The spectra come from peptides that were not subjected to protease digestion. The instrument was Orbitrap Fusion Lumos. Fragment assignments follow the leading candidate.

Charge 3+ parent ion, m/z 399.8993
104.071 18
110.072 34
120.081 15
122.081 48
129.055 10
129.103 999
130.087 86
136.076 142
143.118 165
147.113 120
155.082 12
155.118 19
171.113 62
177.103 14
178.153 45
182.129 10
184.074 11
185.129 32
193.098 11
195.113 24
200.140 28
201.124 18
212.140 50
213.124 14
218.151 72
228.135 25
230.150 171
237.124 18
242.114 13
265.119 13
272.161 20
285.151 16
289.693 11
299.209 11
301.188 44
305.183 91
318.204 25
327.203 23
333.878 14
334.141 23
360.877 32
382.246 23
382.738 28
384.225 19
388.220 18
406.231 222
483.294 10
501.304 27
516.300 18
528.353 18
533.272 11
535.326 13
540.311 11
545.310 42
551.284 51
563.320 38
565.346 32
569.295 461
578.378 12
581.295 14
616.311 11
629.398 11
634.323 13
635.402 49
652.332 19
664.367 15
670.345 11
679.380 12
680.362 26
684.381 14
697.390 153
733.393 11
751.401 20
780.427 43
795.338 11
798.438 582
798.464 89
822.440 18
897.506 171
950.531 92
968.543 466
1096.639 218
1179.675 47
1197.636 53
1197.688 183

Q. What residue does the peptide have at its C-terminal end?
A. K, that is, lysine.

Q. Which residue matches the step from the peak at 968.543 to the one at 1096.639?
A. The two peaks differ by 128.096; this matches lysine (K), residue mass 128.095.

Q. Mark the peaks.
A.
  147.11 y1 +K
  218.15 y2 +A
  305.18 y3 +S
  406.23 y4 +T
  569.30 y5 +Y
  285.15 y5^2
  697.39 y6 +K
  798.44 y7 +T
  897.51 y8 +V
  968.54 y9 +A
  1096.64 y10 +K
  230.15 b2 +TK
  301.19 b3 +A
  501.30 b5 +VT
  629.40 b6 +K
  129.10 y1-H2O
  130.09 y1-NH3
  200.14 y2-H2O
  201.12 y2-NH3
  388.22 y4-H2O
  551.28 y5-H2O
  679.38 y6-H2O
  680.36 y6-NH3
  780.43 y7-H2O
  950.53 y9-H2O
  540.31 y10-NH3^2
  212.14 b2-H2O
  213.12 b2-NH3
  382.25 b4-H2O
  483.29 b5-H2O
  1197.69 prec
  143.12 int AV-CO
  171.11 int AV
  237.12 int YT-CO
  265.12 int YT
  272.16 int AVT
  299.21 int KAV
  136.08 immonium Y

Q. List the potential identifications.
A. TKAVTKYTSAK [0.99]

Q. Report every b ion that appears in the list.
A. b2, b3, b5 and b6.

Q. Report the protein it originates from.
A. Histone H2B type 1-J (H2BC11, P06899), residues 116 to 126 (shared; other genes: 2).